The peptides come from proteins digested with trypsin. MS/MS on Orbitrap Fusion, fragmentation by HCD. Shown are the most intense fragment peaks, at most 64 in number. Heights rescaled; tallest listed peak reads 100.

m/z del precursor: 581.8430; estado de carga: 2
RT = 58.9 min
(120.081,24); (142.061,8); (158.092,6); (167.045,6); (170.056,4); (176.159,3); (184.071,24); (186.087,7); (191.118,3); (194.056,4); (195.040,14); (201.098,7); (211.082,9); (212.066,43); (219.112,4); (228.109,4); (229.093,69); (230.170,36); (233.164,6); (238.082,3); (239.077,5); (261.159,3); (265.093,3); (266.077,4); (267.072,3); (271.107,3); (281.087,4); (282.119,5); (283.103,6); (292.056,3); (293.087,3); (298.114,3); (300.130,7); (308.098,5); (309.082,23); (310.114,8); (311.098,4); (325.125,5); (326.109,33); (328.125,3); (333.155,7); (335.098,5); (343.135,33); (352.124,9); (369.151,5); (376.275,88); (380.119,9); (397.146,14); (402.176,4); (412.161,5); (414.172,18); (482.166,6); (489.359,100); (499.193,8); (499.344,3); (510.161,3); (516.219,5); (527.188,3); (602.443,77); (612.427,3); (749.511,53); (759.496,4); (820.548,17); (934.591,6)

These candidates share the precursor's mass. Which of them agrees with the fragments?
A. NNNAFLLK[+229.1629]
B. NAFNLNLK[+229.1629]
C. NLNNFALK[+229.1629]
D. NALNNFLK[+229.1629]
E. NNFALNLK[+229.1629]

Chosen: A (NNNAFLLK[+229.1629]). Matched fragment ions of the b and y series: 9 for A, 4 for B, 2 for C, 3 for D and 4 for E.

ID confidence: very high, 99%
Fragment assignments: y2 489.359, y1 376.275, y3 602.443, b2 229.093, y4 749.511, b2-NH3 212.066, whole tag 230.170, b3-NH3 326.109, b3 343.135, F immonium 120.081, b4 414.172, y5 820.548, b4-NH3 397.146, b2-H2O 211.082, a2 201.098, internal-NNA 300.130, internal-NAF 333.155, internal-NA 186.087, internal-NA-CO 158.092, internal-FL-CO 233.164, y6 934.591, b3-H2O 325.125, internal-AF 219.112, internal-FL 261.159, internal-AF-CO 191.118